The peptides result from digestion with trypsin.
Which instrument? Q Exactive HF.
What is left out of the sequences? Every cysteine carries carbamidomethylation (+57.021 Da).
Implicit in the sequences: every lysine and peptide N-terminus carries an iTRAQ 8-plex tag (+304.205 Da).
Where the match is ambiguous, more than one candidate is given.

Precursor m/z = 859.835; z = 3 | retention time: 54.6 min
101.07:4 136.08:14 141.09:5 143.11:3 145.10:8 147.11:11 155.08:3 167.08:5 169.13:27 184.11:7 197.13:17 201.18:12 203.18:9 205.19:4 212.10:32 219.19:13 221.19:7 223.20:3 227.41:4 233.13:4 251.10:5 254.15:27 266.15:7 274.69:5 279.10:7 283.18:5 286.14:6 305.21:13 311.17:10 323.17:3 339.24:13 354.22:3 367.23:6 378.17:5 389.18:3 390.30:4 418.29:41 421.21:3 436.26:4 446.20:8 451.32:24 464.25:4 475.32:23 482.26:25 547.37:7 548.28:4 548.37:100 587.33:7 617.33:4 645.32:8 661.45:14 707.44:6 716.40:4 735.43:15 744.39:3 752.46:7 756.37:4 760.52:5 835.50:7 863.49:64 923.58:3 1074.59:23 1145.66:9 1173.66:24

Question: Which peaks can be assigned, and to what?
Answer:
m/z 101.07: immonium Q
m/z 136.08: immonium Y
m/z 155.08: int. GP
m/z 169.13: int. VP-CO
m/z 184.11: int. PN-CO
m/z 197.13: int. VP
m/z 212.10: int. PN
m/z 251.10: int. DY-CO
m/z 254.15: int. PVG
m/z 274.69: y2++
m/z 279.10: int. DY
m/z 286.14: int. GID
m/z 305.21: tag ion
m/z 311.17: int. PNV
m/z 367.23: int. PVGI
m/z 378.17: int. DYV
m/z 389.18: int. PYQ
m/z 390.30: a1
m/z 418.29: b1
m/z 446.20: int. GPYQ
m/z 451.32: y1
m/z 475.32: b2
m/z 482.26: int. PVGID
m/z 548.37: y2
m/z 645.32: int. PVGIDY
m/z 661.45: y3
m/z 735.43: b4
m/z 752.46: y11++
m/z 760.52: y4
m/z 835.50: a5
m/z 863.49: b5
m/z 923.58: y5
m/z 1074.59: b7
m/z 1145.66: a8
m/z 1173.66: b8

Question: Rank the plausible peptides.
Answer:
1. IGPYQPNVPVGIDYVIPK, 0.99

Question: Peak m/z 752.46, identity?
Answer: The signal at m/z 752.46 is annotated y11++: the last 11 residues (VPVGIDYVIPK), charge 2+.

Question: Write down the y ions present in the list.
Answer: y1, y2, y3, y4, y5 and y11.